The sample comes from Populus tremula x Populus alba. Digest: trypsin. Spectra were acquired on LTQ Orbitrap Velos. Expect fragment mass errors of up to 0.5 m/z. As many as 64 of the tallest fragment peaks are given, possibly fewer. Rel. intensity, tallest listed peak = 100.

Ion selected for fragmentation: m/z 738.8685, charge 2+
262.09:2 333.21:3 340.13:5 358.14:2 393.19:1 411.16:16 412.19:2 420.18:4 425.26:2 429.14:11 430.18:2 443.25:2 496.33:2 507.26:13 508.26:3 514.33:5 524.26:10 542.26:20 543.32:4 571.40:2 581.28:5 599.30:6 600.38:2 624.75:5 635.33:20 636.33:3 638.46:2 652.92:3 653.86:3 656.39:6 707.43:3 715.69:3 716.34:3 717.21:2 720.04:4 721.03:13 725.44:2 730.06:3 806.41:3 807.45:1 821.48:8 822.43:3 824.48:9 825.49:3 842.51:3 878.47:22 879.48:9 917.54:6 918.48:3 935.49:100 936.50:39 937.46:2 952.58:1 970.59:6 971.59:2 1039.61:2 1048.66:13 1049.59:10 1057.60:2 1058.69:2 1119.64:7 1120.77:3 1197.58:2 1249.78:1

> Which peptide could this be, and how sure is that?
EVEAIGGSVQSSASR (confidence 0.99)

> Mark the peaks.
262.09  y(2)
333.21  y(3)
340.13  b(3)-18
411.16  b(4)-18 or y(8)^2
420.18  y(4)
429.14  b(4)
430.18  b(4) isotope
507.26  y(5)
508.26  y(5) isotope
514.33  a(5)
524.26  b(5)-18
542.26  b(5)
543.32  b(5) isotope
571.40  a(6)
581.28  b(6)-18
599.30  b(6)
600.38  b(6) isotope
635.33  y(6)
636.33  y(6) isotope
656.39  b(7)
716.34  y(7)-18
725.44  b(8)-18
730.06  prec-18^2
821.48  y(8)
822.43  y(8) isotope
824.48  b(9)-18
825.49  b(9)-18 isotope
842.51  b(9)
878.47  y(9)
879.48  y(9) isotope
917.54  y(10)-18
935.49  y(10)
936.50  y(10) isotope
952.58  b(10)-18
970.59  b(10)
971.59  b(10) isotope
1039.61  b(11)-18
1048.66  y(11)
1049.59  y(11) isotope
1057.60  b(11)
1058.69  b(11) isotope
1119.64  y(12)
1120.77  y(12) isotope
1197.58  b(13)-18

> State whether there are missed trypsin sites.
No missed cleavages.